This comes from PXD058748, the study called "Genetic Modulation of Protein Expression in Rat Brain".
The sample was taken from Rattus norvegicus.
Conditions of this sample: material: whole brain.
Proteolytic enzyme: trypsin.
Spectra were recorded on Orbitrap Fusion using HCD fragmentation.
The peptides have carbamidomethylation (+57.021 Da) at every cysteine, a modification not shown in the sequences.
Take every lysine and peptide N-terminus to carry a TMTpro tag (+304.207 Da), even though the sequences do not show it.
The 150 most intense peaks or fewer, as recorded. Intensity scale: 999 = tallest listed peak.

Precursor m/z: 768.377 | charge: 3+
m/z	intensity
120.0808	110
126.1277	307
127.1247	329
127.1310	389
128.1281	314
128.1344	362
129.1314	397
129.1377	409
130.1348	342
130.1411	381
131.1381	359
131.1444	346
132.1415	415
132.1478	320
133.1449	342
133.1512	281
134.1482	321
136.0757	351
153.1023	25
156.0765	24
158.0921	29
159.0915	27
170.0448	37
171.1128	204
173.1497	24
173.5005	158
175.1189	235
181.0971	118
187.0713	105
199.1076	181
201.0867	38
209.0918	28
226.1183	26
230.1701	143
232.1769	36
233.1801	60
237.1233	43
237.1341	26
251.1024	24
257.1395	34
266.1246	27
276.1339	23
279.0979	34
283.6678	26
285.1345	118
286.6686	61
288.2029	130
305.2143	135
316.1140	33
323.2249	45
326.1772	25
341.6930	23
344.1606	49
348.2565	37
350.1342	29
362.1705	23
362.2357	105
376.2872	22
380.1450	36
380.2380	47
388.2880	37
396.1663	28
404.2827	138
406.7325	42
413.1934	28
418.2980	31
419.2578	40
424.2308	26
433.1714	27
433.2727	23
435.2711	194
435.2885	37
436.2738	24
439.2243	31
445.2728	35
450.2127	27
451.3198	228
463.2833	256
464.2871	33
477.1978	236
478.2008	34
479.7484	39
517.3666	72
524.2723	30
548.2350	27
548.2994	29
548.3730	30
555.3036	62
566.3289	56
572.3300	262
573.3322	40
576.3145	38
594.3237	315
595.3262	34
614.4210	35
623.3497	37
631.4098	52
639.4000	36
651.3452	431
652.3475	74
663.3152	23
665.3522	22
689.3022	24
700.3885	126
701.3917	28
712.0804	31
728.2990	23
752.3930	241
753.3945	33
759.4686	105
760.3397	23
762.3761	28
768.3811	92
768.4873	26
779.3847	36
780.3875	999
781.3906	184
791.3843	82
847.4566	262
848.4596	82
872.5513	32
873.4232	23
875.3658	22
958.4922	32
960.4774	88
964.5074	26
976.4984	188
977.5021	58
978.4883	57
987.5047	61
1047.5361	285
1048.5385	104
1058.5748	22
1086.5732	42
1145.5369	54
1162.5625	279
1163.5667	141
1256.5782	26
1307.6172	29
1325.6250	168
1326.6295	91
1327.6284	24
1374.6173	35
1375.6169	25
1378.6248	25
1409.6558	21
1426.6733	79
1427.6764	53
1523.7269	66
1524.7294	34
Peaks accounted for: b5 at 780.3875; b4 at 651.3452; reporter at 132.1415; reporter at 129.1377; reporter at 129.1314; reporter at 127.1310; reporter at 130.1411; reporter at 128.1344; reporter at 131.1381; Imm-Y at 136.0757; reporter at 131.1444; reporter at 130.1348; reporter at 133.1449; reporter at 127.1247; reporter at 134.1482; reporter at 132.1478; b3 at 594.3237; reporter at 128.1281; reporter at 126.1277; y8 at 1047.5361; reporter at 133.1512; y9 at 1162.5625; y4 at 572.3300; y6 at 847.4566; b2 at 463.2833; a5 at 752.3930; PTYD internal at 477.1978; y1 at 175.1189; PT-CO internal at 171.1128; y3 at 435.2711; y7 at 976.4984; b5 13C at 781.3906; PT internal at 199.1076; y10 at 1325.6250; y9 13C at 1163.5667; whole tag at 305.2143; y2 at 288.2029; y5 at 700.3885; HF internal at 285.1345; PT-H2O internal at 181.0971; Imm-F at 120.0808; GE internal at 187.0713; b1 at 362.2357; y8 13C at 1048.5385; y10 13C at 1326.6295; b7-H2O at 960.4774; y6 13C at 848.4596; y11 at 1426.6733; b4 13C at 652.3475; y12 at 1523.7269; y4-NH3 at 555.3036; y4 2+ at 286.6686; y7 13C at 977.5021; b7 at 978.4883; a3 at 566.3289; y9-NH3 at 1145.5369; y11 13C at 1427.6764; PTY-H2O internal at 344.1606; y4 13C at 573.3322; y7-H2O 2+ at 479.7484; b3-H2O at 576.3145; AE internal at 201.0867; a2 at 435.2885; a4 at 623.3497; TYD internal at 380.1450; b2-H2O at 445.2728; YD internal at 279.0979; y12 13C at 1524.7294; b3 13C at 595.3262; PTYD internal 13C at 478.2008; HF-CO internal at 257.1395; DAE internal at 316.1140; b2 13C at 464.2871; a5 13C at 753.3945; y7-H2O at 958.4922; y8 2+ at 524.2723; y10-H2O at 1307.6172; YDA internal at 350.1342; y1-NH3 at 158.0921; FQH internal at 413.1934; y5 13C at 701.3917; QH internal at 266.1246; PTYDA internal at 548.2350; y6 2+ at 424.2308; b9 at 1256.5782; y3 13C at 436.2738; YD-CO internal at 251.1024; y10 13C2 at 1327.6284; FQ internal at 276.1339; y10 2+ at 663.3152; PTY internal at 362.1705; y11-NH3 at 1409.6558
Best candidate: GTMGEPTYDAEFQHFLR
Conf.: 0.99
Modifications: only the fixed ones
Formula: C97[13C]7H152N24[15N]2O31S
Matched intensity: 84%
Precursor neutral mass: 2302.109 Da